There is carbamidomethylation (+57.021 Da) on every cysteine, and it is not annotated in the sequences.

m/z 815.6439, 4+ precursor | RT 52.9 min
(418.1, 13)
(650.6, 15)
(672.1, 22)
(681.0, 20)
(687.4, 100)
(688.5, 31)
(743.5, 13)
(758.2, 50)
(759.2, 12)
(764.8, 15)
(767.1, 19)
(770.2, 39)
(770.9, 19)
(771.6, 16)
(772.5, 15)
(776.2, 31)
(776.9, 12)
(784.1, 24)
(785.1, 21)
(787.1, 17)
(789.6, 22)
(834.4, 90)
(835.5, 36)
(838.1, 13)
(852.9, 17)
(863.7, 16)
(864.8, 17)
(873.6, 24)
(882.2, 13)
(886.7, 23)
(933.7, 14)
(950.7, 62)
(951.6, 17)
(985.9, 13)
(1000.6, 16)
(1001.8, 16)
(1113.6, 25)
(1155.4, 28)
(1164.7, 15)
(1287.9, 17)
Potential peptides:
* AADGPGDRFIIGESQAGEQPTQTVM[+15.9949]PGQVMR, 85%
Modifications: oxidation on M25 | Formula: C136H219N41O48S2 | Monoisotopic mass: 3258.5398 Da | Error: +2.1 ppm | Bond coverage: 9 of 30 | Neutral mass: 3258.546 Da
Fragment matches: [(687.4, "y6"), (834.4, "y7"), (933.7, "y8"), (681.0, "y12++"), (838.1, "y15++"), (873.6, "y16++"), (1000.6, "b10"), (650.6, "b13++"), (758.2, "b15++"), (886.7, "b18++"), (950.7, "b19++"), (1113.6, "b11 or b22++"), (688.5, "y6 iso1"), (835.5, "y7 iso1")]

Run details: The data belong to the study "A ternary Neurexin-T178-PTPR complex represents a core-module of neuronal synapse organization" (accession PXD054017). Species listed for the study: Mus musculus and Rattus norvegicus. Experimental condition: material: brain membrane fraction; treatment: control IgG affinity purification; method: Orbitrap Elite, CID top10. enzyme=trypsin. Fragmented by CID. MS2 resolution: low (0.5 m/z tolerance).